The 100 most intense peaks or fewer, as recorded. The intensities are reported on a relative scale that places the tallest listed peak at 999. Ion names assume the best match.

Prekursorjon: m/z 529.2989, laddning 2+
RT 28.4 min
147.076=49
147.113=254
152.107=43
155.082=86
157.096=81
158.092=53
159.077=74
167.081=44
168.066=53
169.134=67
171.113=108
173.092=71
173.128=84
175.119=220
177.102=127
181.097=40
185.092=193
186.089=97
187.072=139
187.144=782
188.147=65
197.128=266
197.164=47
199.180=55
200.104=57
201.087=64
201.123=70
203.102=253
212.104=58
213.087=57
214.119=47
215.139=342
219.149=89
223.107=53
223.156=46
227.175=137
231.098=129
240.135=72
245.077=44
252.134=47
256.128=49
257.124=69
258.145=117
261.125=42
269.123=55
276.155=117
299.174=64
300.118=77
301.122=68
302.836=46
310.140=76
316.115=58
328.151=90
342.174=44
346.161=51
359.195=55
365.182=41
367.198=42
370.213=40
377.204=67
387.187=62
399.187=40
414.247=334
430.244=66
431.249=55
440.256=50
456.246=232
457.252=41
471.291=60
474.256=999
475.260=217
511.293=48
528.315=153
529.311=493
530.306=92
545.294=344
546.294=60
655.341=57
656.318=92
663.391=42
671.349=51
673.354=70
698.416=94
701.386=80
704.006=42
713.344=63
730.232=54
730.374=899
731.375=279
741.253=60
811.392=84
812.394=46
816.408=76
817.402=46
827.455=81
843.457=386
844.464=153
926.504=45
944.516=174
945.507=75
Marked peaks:
  147.11 y1
  158.09 int(GQ-CO)
  171.11 int(IG)
  186.09 int(GQ)
  187.14 a2
  188.15 a2 iso1
  197.13 b2-H2O
  200.10 int(QA)
  203.10 int(TE-CO)
  213.09 int(TE-H2O)
  215.14 b2
  231.10 int(TE)
  257.12 int(GQA)
  258.15 y2-H2O
  276.16 y2
  299.17 int(IGQ)
  310.14 int(PTE-H2O)
  328.15 int(PTE)
  359.20 y3-H2O
  377.20 y3
  399.19 int(APTE)
  456.25 y4-H2O
  457.25 y4-H2O iso1
  474.26 y4
  475.26 y4 iso1
  545.29 y5
  546.29 y5 iso1
  655.34 y6-H2O
  673.35 y6
  713.34 y7-NH3
  730.37 y7
  731.38 y7 iso1
  843.46 y8
  844.46 y8 iso1
  926.50 y9-H2O
Call: ITIGQAPTEK
Certainty: 99%
Not ruled out: n/a
Monoisotopic mass: 1056.5815 Da; Mass error: +1.6 ppm; Share of listed intensity explained: 57%; Backbone bonds with an ion: 8 of 9; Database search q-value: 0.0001; Protein: C-1-tetrahydrofolate synthase, cytoplasmic (MTHFD1, P11586); Residues: 544-553; Organism: Homo sapiens; Measured neutral mass: 1056.583 Da

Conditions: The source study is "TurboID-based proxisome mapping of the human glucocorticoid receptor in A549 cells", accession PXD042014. The sample originates from Homo sapiens. Sample details: strain: A549; material: cells; extract: streptavidin pull-down of biotinylated proteins. Digestion protease: trypsin. Instrument and fragmentation method: Q Exactive HF, HCD.